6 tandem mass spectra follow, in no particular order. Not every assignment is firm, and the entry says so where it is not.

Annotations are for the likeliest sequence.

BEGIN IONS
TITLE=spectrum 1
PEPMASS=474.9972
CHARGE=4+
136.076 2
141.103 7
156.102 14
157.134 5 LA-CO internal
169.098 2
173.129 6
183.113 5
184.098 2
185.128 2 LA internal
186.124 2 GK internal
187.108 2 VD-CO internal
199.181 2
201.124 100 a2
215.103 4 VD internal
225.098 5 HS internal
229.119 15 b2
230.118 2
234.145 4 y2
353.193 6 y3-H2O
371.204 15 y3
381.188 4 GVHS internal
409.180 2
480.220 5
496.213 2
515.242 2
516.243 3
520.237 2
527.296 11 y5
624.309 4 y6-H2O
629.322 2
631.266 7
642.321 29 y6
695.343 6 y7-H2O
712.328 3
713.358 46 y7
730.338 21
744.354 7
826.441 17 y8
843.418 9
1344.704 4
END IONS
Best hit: DIVDGKDSQILAN(+0.98)GVHSK [90%]

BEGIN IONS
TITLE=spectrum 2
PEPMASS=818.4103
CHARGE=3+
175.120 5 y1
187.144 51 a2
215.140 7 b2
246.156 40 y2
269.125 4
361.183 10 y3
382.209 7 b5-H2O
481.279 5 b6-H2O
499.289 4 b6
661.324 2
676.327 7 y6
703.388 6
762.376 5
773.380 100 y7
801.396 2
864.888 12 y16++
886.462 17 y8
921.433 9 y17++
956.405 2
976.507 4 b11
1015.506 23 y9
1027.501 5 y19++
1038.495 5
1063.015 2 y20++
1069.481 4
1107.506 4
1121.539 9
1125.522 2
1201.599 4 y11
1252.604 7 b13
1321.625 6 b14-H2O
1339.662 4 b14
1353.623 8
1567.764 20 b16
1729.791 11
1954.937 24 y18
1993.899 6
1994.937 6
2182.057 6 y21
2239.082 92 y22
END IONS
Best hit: TIGGAVLLGGDFESVELPSLDDAR with a sodium ion in place of a proton (+21.982 Da) (unlocalised) [90%]

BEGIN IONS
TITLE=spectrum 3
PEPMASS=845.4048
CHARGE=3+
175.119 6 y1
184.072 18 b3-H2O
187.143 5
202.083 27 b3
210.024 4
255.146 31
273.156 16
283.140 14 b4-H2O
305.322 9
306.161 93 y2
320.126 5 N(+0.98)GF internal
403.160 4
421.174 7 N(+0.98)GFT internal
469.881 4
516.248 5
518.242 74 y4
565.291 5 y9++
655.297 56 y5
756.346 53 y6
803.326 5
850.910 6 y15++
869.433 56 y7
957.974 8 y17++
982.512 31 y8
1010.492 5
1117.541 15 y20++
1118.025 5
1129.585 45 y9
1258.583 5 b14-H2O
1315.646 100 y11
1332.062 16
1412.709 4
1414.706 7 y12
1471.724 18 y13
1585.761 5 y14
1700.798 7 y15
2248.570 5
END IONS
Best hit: GGSVN(+0.98)GFTLDNGVGEFILTHPDMR [90%]

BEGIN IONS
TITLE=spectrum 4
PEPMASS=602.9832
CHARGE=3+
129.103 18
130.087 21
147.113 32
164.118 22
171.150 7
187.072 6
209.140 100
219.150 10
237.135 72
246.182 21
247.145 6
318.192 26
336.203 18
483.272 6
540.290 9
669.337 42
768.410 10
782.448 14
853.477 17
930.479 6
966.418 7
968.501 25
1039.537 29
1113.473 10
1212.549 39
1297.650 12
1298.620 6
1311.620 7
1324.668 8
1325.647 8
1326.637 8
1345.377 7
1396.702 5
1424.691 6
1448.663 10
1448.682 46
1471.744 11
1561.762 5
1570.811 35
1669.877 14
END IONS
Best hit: unidentified

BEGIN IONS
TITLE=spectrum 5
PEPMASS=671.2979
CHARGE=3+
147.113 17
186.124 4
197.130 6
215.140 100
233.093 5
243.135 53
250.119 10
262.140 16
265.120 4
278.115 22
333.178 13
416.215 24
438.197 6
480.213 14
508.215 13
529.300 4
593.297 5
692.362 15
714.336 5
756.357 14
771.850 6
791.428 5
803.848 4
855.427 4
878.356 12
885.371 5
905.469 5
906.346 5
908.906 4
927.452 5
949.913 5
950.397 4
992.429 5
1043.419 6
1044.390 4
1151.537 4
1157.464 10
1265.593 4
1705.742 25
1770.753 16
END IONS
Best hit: no peptide assigned

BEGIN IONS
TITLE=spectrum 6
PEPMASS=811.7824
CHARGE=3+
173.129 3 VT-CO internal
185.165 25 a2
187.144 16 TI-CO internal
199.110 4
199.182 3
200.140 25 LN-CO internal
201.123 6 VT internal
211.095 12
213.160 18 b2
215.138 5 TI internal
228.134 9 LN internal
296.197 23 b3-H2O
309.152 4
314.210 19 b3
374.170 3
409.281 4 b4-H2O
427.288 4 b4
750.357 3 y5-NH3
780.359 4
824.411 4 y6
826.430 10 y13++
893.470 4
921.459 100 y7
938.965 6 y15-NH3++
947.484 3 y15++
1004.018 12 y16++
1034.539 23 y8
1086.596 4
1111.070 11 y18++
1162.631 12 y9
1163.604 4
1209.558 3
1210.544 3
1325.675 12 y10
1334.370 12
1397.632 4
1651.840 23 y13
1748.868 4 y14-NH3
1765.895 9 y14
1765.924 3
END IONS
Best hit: IVTIIQNPTQYKIPGW(+31.99)FLNR [80%]; something else [20%]

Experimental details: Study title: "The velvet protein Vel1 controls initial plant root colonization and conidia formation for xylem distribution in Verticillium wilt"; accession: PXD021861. Sample: Verticillium dahliae JR2. Mycelium grown 72 h in potato dextrose medium; lysate GFP-Trap pull-down, glycine elution, chloroform-methanol precipitation, RapiGest, trypsin digestion, StageTip cleanup; nanoLC on PepMap C18 50 cm column, Q Exactive HF, HCD, label-free quantification. The peptides result from digestion with trypsin. The mass spectrometer was Q Exactive HF. Where isotope peaks gave a fragment's charge, it was converted to its singly charged m/z.